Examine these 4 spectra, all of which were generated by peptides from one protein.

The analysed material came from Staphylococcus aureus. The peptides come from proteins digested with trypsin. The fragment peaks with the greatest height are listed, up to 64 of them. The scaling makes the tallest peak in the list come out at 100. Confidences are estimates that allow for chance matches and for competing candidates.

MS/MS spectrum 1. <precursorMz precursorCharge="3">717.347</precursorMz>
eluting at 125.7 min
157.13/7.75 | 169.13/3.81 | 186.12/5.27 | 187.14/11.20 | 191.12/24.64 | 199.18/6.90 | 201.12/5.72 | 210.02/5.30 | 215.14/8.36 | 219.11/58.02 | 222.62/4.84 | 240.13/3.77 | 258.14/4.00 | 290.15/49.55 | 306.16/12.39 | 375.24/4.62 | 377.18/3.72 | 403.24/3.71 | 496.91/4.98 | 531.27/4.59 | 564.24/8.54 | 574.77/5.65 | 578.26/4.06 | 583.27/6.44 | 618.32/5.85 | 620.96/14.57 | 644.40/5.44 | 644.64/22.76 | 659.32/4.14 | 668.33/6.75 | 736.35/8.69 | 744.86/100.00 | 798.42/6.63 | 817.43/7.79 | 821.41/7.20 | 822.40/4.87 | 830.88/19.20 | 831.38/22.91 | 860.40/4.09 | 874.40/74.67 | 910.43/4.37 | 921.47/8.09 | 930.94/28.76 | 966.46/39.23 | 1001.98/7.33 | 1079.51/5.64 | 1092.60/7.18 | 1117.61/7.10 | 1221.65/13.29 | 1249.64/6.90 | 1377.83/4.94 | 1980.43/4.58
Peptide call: FAALSGDPKDIERADEEMR (prob. 0.99)
Fragment annotation:
ion	m/z
a2	191.12
LS internal	201.12
b2	219.11
LSG internal	258.14
b3	290.15
y2	306.16
y4	564.24
y9 2+	574.77
y16 3+	620.96
y17 3+	644.64
y12-NH3 2+	736.35
y12 2+	744.86
y14 2+	830.88
y14 2+ 13C	831.38
y15 2+	874.40
y16 2+	930.94
y17 2+	966.46
y18 2+	1001.98

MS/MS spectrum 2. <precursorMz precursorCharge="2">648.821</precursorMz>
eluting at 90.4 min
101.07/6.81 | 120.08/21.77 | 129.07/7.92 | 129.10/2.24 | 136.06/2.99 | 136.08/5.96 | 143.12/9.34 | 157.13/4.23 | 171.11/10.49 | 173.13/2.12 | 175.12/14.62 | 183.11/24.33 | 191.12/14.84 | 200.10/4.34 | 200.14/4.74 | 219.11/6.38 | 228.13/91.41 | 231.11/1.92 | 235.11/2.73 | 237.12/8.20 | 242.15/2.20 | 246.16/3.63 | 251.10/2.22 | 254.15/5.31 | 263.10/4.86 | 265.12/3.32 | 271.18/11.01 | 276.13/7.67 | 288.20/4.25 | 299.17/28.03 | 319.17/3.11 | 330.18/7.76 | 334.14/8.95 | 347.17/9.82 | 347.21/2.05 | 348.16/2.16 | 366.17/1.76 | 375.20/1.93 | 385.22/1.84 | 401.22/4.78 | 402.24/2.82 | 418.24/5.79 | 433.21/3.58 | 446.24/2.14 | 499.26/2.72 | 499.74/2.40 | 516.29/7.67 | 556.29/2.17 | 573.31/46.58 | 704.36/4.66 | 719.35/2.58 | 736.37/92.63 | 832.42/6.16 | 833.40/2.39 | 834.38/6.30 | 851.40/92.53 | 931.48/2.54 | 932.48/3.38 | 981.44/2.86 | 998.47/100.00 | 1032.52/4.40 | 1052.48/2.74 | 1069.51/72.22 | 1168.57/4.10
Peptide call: GAVAFDYGNNIR (prob. 0.99)
Fragment annotation:
ion	m/z
a2	101.07
imm(F)	120.08
b2	129.07
imm(Y)	136.08
AV-CO internal	143.12
AV internal	171.11
y1	175.12
AF-CO internal	191.12
a3	200.14
AF internal	219.11
b3	228.13
FD-CO internal	235.11
AVA internal	242.15
FD internal	263.10
y2-NH3	271.18
y2	288.20
b4	299.17
AFD internal	334.14
y3-NH3	385.22
y3	402.24
a5	418.24
VAFD internal	433.21
b5	446.24
y4-NH3	499.26
y8 2+	499.74
y4	516.29
y5-NH3	556.29
y5	573.31
y6-NH3	719.35
y6	736.37
y7-NH3	834.38
y7	851.40
y8-NH3	981.44
y8	998.47
y9-NH3	1052.48
y9	1069.51
y10	1168.57

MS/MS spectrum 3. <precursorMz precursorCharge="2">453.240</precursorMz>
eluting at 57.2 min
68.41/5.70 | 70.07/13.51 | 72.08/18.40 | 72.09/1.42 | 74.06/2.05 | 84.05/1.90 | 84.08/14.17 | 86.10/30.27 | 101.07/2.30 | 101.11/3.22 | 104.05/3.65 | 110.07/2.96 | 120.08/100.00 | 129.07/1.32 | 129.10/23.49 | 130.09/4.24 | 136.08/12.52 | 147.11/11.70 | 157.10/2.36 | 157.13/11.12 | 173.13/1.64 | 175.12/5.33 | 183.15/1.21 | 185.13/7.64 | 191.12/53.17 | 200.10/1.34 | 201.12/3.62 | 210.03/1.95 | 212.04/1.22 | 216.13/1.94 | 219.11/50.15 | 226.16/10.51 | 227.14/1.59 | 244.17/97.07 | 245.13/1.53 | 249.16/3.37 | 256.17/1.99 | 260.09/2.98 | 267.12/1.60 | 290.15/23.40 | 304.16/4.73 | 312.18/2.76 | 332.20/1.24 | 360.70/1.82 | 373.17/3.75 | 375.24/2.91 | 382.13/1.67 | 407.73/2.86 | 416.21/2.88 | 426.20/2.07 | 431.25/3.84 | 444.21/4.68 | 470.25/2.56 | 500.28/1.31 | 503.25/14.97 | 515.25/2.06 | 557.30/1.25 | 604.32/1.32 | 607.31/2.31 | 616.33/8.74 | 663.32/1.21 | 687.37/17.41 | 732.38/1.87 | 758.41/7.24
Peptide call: FAALSGDPK (prob. 0.99)
Fragment annotation:
ion	m/z
imm(P)	70.07
imm(K-NH3)	84.08
imm(L/I)	86.10
imm(K)	101.11
imm(F)	120.08
y1-H2O	129.10
y1-NH3	130.09
y1	147.11
AL-CO internal	157.13
LS-CO internal	173.13
AL internal	185.13
a2	191.12
LS internal	201.12
b2	219.11
y2-H2O	226.16
y2-NH3	227.14
y2	244.17
AAL internal	256.17
SGD internal	260.09
b3	290.15
LSGD internal	373.17
y4	416.21
y5	503.25
y6	616.33
y7	687.37
y8	758.41

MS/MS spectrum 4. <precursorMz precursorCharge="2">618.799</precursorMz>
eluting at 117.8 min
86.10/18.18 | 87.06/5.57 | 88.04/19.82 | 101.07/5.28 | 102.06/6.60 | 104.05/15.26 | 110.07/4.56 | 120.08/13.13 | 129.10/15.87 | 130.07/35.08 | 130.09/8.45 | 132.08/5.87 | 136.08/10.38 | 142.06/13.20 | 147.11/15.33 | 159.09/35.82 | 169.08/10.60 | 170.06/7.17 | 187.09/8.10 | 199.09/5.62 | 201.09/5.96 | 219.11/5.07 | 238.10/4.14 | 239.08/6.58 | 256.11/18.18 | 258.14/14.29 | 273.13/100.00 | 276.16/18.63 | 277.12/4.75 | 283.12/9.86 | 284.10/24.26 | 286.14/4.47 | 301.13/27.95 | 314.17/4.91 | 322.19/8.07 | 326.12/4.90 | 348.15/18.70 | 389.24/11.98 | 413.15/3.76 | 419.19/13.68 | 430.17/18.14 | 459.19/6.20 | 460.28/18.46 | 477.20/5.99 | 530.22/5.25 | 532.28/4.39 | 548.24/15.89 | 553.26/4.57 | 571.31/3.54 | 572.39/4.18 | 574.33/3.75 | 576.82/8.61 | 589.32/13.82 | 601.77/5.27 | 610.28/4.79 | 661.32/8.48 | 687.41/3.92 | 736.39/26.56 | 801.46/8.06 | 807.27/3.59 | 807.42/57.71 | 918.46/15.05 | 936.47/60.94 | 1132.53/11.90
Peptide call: NWEAFEAIEK (prob. 0.99)
Fragment annotation:
ion	m/z
imm(L/I)	86.10
a1	87.06
imm(E)	102.06
imm(F)	120.08
y1-H2O	129.10
y1-NH3	130.09
y1	147.11
imm(W)	159.09
EA internal	201.09
AF internal	219.11
y2-H2O	258.14
a2	273.13
y2	276.16
FE internal	277.12
b2-H2O	283.12
b2-NH3	284.10
b2	301.13
EAI internal	314.17
EAF internal	348.15
y3	389.24
b3-NH3	413.15
AFEA internal	419.19
b3	430.17
y4	460.28
EAFE internal	477.20
y9-NH3 2+	553.26
y5-H2O	571.31
y5	589.32
parent-NH3 2+	610.28
y6	736.39
y7	807.42
y8-H2O	918.46
y8	936.47

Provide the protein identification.
Urocanate hydratase (hutU, Q931G1).

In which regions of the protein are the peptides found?
NWEAFEAIEK (53-62), GAVAFDYGNNIR (309-320), FAALSGDPK (355-363), FAALSGDPKDIERADEEMR (355-373).

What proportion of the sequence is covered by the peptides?
Together they cover 41 out of 553 residues (7%).